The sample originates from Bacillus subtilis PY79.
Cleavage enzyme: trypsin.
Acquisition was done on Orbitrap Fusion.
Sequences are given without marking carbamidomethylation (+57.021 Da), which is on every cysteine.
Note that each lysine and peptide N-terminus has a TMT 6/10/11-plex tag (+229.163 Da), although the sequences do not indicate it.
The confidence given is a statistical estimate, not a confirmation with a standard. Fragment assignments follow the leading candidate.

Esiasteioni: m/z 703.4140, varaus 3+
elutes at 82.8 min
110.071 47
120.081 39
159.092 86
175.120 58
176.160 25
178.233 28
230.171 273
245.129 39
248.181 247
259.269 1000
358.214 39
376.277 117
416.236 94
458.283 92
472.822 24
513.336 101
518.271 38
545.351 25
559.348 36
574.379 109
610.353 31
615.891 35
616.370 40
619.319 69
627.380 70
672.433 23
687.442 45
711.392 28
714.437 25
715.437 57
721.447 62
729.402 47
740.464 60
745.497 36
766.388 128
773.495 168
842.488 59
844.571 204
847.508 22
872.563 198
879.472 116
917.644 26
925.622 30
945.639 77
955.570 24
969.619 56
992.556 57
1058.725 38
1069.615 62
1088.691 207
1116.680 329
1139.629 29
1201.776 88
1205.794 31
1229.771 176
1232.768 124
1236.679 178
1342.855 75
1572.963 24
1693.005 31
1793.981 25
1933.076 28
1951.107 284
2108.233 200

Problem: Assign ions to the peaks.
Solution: F immonium at 120.081; y1 at 175.120; whole tag at 230.171; int PFI at 358.214; b2 at 416.236; y6 at 518.271; y7 at 619.319; a3 at 745.497; y8 at 766.388; b3 at 773.495; a4 at 844.571; b4 at 872.563; y9 at 879.472; b5 at 969.619; y10 at 992.556; a6 at 1088.691; b6 at 1116.680; y11 at 1139.629; a7 at 1201.776; b7 at 1229.771; y12 at 1236.679; b8 at 1342.855; b10-H2O at 1572.963; y14 at 1693.005; prec at 2108.233

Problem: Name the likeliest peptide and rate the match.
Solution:
- ADKVPFIIFTASGGAR (99%)

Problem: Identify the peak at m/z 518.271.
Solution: You are looking at y6 at m/z 518.271, which corresponds to the last 6 residues (ASGGAR), charge 1+.

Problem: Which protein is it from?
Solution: Acetyl-coenzyme A carboxylase carboxyl transferase subunit beta (accD, C0SP93), residues 153 to 168.